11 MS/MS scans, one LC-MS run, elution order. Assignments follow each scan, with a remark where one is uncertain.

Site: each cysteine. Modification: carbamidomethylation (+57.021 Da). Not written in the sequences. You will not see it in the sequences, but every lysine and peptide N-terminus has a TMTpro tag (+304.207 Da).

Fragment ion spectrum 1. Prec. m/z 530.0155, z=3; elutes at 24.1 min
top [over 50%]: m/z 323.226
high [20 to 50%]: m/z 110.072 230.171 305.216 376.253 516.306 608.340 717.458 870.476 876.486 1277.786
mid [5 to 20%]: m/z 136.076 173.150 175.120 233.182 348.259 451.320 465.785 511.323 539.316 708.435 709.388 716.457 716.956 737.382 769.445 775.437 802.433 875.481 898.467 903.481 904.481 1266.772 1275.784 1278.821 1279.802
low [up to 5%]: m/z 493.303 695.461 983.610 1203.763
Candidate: no confident match

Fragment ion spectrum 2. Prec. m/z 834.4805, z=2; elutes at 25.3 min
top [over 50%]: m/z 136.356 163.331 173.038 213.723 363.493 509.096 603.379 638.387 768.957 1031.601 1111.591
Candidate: unassigned

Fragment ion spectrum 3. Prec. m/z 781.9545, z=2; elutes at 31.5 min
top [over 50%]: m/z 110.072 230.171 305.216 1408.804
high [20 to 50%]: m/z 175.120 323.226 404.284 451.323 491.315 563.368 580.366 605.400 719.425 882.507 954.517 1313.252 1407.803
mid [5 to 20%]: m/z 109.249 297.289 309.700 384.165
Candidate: VSVEYTEK - 0.95
Molecular formula: C58[13C]14H117N11[15N]4O22; Calculated mass: 1561.8849 Da
Annotation: 451.323 = y1, 580.366 = y2, 404.284 = b1, 491.315 = b2, 719.425 = b4, 882.507 = b5, 305.216 = intact tag

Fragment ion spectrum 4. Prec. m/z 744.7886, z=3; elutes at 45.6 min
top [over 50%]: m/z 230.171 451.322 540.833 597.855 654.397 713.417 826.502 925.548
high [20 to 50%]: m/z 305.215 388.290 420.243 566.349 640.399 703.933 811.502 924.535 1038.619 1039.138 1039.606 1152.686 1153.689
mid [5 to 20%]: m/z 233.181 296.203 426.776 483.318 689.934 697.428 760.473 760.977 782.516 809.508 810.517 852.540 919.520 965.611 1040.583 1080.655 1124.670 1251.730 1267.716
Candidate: DKLNNLVLFDK picked at isotope +1 - 0.80
Annotation: 451.322 = y1, 566.349 = y2, 713.417 = y3, 826.502 = y4, 1152.686 = y7, 420.243 = b1, 852.540 = b2, 426.776 = b2^2, 483.318 = b3^2, 305.215 = intact tag, 1153.689 = y7 13C

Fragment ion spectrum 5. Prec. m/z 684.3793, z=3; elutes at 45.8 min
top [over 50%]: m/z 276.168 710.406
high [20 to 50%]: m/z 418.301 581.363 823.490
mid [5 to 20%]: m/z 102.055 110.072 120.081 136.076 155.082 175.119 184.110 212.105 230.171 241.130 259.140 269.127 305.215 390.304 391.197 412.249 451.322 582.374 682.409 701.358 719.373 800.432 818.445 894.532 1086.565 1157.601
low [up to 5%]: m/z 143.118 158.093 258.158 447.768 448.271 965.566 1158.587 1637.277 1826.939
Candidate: no confident match

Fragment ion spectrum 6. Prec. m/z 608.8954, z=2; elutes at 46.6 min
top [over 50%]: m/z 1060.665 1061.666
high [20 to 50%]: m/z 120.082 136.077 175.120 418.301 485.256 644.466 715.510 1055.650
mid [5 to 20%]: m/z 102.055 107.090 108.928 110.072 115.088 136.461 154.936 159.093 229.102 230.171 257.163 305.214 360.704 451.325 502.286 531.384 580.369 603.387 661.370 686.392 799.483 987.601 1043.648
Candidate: LILAPMVR - 0.75
Annotation: 175.120 = y1, 502.286 = y4, 686.392 = y6, 799.483 = y7, 418.301 = b1, 531.384 = b2, 644.466 = b3, 715.510 = b4, 257.163 = y2-NH3, 485.256 = y4-NH3, 305.214 = intact tag

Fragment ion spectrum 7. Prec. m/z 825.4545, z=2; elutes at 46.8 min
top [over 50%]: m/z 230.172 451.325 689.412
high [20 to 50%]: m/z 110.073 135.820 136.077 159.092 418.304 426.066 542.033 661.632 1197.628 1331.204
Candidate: not identified

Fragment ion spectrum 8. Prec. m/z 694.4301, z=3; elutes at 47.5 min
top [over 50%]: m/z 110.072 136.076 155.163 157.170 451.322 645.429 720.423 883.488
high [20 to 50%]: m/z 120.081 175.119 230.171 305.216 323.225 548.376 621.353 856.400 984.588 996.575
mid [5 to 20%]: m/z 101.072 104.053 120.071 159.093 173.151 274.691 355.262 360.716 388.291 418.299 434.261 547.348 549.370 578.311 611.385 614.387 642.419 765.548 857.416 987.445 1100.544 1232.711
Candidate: TSQVYLIVQVPPK picked at isotope +1 - 0.90
Molecular formula: C85[13C]14H164N18[15N]4O25; Calculated mass: 2079.2589 Da
Annotation: 451.322 = y1, 548.376 = y2, 274.691 = y2^2, 645.429 = y3, 621.353 = b3, 720.423 = b4, 883.488 = b5, 996.575 = b6, 101.072 = immonium Q, 136.076 = immonium Y, 305.216 = intact tag

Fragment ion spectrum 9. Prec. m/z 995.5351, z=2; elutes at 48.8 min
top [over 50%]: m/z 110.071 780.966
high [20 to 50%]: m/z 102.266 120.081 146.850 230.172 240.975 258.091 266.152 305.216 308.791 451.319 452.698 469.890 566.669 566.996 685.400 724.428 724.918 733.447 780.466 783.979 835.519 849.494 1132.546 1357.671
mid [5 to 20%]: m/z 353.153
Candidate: unknown

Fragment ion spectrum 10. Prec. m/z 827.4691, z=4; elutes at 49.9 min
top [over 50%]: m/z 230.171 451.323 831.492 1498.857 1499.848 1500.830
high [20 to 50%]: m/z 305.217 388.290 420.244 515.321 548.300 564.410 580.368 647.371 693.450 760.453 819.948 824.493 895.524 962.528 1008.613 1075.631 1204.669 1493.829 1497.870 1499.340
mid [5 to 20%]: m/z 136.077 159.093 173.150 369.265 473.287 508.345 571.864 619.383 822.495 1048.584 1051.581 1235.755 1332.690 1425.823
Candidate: KYELYSMDWDLKEELK - 0.99
Molecular formula: C128[13C]28H244N24[15N]8O42S; Calculated mass: 3305.8364 Da
Annotation: 451.323 = y1, 564.410 = y2, 693.450 = y3, 822.495 = y4, 369.265 = b1^2, 515.321 = b3^2, 571.864 = b4^2, 819.948 = b8^2, 619.383 = y5-NH3^2, 136.077 = immonium Y, 159.093 = immonium W, 305.217 = intact tag

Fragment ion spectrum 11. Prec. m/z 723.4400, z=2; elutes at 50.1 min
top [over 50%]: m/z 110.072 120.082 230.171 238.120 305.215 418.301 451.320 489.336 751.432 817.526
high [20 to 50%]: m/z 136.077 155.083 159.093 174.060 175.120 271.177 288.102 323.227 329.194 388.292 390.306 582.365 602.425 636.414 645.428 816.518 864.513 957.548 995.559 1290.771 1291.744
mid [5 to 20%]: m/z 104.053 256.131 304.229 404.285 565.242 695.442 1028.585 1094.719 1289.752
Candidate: LAFDIMK - 0.85
Molecular formula: C55[13C]14H114N10[15N]4O16S; Calculated mass: 1444.8609 Da
Annotation: 451.320 = y1, 582.365 = y2, 695.442 = y3, 957.548 = y5, 1028.585 = y6, 418.301 = b1, 489.336 = b2, 636.414 = b3, 751.432 = b4, 864.513 = b5, 995.559 = b6, 390.306 = a1, 104.053 = immonium M, 120.082 = immonium F, 305.215 = intact tag

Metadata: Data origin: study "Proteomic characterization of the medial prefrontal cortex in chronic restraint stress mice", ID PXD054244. The sample under study is from Mus musculus. The sample: material: medial prefrontal cortex. The digest was prepared with trypsin. Analysis was carried out on Orbitrap Fusion Lumos.